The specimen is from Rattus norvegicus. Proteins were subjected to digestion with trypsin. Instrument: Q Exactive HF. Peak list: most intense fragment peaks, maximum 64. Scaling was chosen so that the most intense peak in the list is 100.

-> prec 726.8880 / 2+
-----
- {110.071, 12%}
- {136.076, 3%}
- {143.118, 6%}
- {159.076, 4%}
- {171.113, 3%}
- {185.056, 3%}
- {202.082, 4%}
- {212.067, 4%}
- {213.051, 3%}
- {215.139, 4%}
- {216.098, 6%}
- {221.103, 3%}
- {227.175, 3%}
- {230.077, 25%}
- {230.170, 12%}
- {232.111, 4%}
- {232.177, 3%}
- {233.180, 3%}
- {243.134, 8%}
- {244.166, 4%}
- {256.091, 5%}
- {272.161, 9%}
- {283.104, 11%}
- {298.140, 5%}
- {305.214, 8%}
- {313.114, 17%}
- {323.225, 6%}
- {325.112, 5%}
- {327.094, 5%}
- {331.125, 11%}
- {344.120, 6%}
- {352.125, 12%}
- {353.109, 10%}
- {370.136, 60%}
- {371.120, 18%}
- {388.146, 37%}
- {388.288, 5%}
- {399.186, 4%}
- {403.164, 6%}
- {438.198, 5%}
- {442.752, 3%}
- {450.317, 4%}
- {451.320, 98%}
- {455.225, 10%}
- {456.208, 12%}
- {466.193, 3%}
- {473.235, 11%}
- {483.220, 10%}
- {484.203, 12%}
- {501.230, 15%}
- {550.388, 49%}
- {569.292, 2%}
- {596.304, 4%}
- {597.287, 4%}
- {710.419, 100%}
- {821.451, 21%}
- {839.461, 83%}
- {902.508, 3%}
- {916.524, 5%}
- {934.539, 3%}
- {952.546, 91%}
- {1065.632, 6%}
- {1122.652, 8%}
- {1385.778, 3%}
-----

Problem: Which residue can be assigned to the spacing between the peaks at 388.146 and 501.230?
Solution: Gap: 113.084 | Match: leucine or isoleucine (L/I) | Residue mass: 113.084

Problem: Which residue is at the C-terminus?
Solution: K = lysine.

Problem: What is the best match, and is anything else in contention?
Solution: DNTGILEC(+57.02)VK(+304.21)
Estimated probability: 0.99
Lower-ranked matches: -

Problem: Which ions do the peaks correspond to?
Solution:
710.42	y3
451.32	y1
952.55	y5
839.46	y4
370.14	b4-18
550.39	y2
388.15	b4
230.08	b2
821.45	y4-18
371.12	b4-17
313.11	b3-18
501.23	b5
484.20	b5-17
473.24	a5
331.13	b3
483.22	b5-18
272.16	internal TGI
305.21	cleaved tag
1122.65	y7
243.13	internal LE
216.10	internal NT
1065.63	y6
403.16	internal LEC(+57.02)
143.12	internal GI-28
597.29	b6-17
215.14	internal LE-28
159.08	internal TG
596.30	b6-18
202.08	a2
212.07	b2-18
213.05	b2-17
171.11	internal GI
934.54	y5-18
227.18	internal IL

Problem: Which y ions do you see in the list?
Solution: y1, y2, y3, y4, y5, y6 and y7.

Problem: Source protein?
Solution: Mitochondrial outer membrane protein SLC25A46 (Slc25a46, Q5EB62), residues 232 to 241.

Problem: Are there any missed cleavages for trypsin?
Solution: There are none.